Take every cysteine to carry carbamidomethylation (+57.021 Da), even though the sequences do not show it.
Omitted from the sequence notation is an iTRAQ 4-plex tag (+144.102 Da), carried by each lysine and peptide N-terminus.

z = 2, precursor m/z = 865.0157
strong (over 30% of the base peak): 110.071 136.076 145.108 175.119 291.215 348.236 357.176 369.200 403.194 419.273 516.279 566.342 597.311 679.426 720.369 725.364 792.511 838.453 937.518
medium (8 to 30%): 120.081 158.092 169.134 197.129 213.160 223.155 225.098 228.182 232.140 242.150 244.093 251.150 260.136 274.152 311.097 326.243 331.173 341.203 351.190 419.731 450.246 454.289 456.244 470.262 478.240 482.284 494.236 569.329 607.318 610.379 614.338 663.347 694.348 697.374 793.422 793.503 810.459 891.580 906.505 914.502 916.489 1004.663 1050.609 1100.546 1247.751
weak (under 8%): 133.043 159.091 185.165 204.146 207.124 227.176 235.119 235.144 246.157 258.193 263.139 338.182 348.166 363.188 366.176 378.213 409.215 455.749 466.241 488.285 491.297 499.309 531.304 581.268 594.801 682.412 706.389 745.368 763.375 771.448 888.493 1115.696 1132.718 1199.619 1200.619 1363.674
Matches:
- SHIDQLVLIFAGK, 99%
Modified residues: only the fixed ones | Calculated mass: 1728.0178 Da | Bonds covered: 12 of 12 | Measured neutral mass: 1728.017 Da
Peak assignments: 110.071 [immonium H]; 120.081 [immonium F]; 145.108 [whole tag]; 185.165 [internal LV-CO]; 204.146 [a1]; 213.160 [internal LV]; 223.155 [internal HI-CO]; 227.176 [internal LI]; 232.140 [b1]; 242.150 [internal QL]; 244.093 [internal DQ]; 251.150 [internal HI]; 291.215 [y1]; 326.243 [internal LVL]; 341.203 [a2]; 348.236 [y2]; 351.190 [b2-H2O]; 357.176 [internal IDQ]; 366.176 [internal HID]; 369.200 [b2]; 419.273 [y3]; 419.731 [b6++]; 454.289 [a3]; 456.244 [internal DQLV]; 470.262 [internal IDQL]; 482.284 [b3]; 494.236 [internal HIDQ]; 566.342 [y4]; 597.311 [b4]; 679.426 [y5]; 697.374 [a5]; 725.364 [b5]; 792.511 [y6]; 810.459 [a6]; 838.453 [b6]; 891.580 [y7]; 937.518 [b7]; 1004.663 [y8]; 1050.609 [b8]; 1115.696 [y9-NH3]; 1132.718 [y9]; 1247.751 [y10]

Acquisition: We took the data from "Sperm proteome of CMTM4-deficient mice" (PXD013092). The sample was obtained from Mus musculus. Recorded for this sample: material: sperm; itraq mix: Cmtm4 knockout and wild type. Enzymatic digestion was performed using trypsin. Acquisition was done on Q Exactive.